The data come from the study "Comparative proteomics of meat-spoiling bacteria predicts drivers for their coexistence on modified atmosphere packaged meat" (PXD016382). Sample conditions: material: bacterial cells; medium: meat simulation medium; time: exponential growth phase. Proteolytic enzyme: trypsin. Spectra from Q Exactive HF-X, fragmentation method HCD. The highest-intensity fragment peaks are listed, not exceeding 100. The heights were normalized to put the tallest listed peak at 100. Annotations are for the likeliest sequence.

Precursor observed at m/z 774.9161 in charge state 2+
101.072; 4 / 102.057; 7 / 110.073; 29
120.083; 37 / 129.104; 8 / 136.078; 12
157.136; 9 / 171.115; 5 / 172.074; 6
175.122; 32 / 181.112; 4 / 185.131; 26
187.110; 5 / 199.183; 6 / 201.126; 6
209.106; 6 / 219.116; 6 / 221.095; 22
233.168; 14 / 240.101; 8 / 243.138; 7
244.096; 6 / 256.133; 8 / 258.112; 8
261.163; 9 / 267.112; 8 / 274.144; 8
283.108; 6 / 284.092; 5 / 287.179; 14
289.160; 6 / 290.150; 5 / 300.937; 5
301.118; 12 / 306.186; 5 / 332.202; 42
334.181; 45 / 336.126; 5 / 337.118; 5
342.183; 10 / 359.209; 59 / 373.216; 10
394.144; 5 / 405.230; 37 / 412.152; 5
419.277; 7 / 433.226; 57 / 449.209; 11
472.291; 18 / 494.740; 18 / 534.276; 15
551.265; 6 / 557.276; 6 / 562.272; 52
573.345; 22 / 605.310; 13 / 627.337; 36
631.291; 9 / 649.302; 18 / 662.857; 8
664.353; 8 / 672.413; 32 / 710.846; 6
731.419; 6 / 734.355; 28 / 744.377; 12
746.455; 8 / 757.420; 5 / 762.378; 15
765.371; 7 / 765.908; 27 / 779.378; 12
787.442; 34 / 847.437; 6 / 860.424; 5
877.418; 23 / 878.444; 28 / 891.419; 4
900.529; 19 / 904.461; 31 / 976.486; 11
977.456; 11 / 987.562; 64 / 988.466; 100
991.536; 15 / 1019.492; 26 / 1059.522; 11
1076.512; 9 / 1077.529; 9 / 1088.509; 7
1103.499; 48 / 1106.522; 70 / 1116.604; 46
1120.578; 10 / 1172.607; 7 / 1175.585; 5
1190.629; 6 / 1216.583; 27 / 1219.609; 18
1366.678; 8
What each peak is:
- y1 +R, 175.12
- y3 +PS, 359.21
- y4 +L, 472.29
- y5 +T, 573.35
- y6 +V, 672.41
- y7 +D, 787.44
- y8 +I, 900.53
- y9 +S, 987.56
- y10 +E, 1116.60
- y11^2 +H, 627.34
- y12^2 +A, 662.86
- b4, 433.23
- b5 +E, 562.27
- b6 +S, 649.30
- b8 +ID, 877.42
- b9 +V, 976.49
- b10 +T, 1077.53
- b11 +L, 1190.63
- y3-17, 342.18
- b6-18, 631.29
- b7-18, 744.38
- b10-18, 1059.52
- b11-18, 1172.61
- a4, 405.23
- a5, 534.28
- parent-18^2, 765.91
- imm(Q), 101.07
- imm(E), 102.06
- imm(H), 110.07
Peptide call: (-17.03)-QLAHESIDVTLPSR (99%)
Calculated mass: 1547.7944 Da | Explained intensity: 42% | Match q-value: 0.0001 | Protein match: Phenylalanine--tRNA ligase alpha subunit (pheS, A0A1D2K9T7) | Organism: Brochothrix thermosphacta | Precursor neutral mass: 1547.818 Da | Order not fixed by the main ion series: Q1-L2, P12-S13
Likely interfering peptide: IAFLSDGIENTNTR, charge 2, m/z 775.90; its peaks: b2 185.13, b3 332.20, y5 605.31, y6 734.36, y7 847.44, y8 904.46, y9 1019.49, y10 1106.52, y11 1219.61, y12 1366.68